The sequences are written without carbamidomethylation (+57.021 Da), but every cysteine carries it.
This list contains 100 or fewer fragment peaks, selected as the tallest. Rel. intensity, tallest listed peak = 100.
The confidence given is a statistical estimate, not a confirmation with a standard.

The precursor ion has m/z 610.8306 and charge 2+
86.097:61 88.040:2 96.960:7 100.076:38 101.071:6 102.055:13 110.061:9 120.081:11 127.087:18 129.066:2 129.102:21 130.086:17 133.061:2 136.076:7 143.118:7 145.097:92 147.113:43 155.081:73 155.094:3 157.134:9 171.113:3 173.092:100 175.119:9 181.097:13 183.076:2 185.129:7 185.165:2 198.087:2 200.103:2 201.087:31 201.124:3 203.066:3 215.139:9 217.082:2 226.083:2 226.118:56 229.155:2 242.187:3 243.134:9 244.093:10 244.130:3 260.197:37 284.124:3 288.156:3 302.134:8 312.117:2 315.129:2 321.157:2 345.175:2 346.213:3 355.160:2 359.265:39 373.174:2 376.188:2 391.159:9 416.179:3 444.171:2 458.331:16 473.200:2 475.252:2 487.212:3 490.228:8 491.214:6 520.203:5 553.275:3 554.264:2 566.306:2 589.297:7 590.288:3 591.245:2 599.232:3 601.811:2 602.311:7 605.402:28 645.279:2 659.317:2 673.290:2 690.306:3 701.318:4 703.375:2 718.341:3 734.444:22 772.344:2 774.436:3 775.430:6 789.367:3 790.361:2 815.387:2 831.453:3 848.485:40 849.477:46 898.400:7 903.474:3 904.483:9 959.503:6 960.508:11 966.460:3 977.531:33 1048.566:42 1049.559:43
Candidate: no reliable match

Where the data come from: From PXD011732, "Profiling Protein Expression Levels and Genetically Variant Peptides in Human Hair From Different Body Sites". Species: Homo sapiens. The proteins had been digested by trypsin. The spectra come from Q Exactive, and fragmentation was by HCD.